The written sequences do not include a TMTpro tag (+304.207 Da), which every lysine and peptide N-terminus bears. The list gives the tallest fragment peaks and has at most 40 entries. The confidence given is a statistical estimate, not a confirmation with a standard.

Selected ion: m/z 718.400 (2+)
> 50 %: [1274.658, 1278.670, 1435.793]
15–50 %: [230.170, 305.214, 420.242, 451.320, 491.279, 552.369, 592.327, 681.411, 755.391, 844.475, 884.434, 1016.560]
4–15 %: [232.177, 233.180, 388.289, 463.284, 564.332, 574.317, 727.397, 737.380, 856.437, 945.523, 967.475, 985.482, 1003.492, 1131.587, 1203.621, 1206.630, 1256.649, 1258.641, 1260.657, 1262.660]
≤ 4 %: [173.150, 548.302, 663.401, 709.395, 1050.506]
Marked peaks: {"451.32": "y1", "552.37": "y2", "681.41": "y3", "844.48": "y4", "945.52": "y5", "1016.56": "y6", "420.24": "b1", "491.28": "b2", "592.33": "b3", "755.39": "b4", "884.43": "b5", "985.48": "b6", "663.40": "y3-18", "574.32": "b3-18", "737.38": "b4-18", "967.48": "b6-18", "463.28": "a2", "564.33": "a3", "727.40": "a4", "856.44": "a5", "709.40": "prec-18^2", "1435.79": "prec", "305.21": "tag ion"}
Ranked matches:
#1 DATYETK	very strong
PTMs: only the fixed ones
Molecular formula: C51[13C]14H104N10[15N]4O21
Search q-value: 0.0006
Measured neutral mass: 1434.785 Da
Specificity: one end was not made by the enzyme
Stretches of unproven order: none

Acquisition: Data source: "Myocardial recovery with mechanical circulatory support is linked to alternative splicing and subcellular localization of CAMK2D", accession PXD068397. The biological material was derived from Homo sapiens. Digestion of the proteins employed trypsin. Instrument for these spectra: Q Exactive HF-X. Peaks come from MaxQuant's processed lists, in which most multiply charged fragments are given as 1+.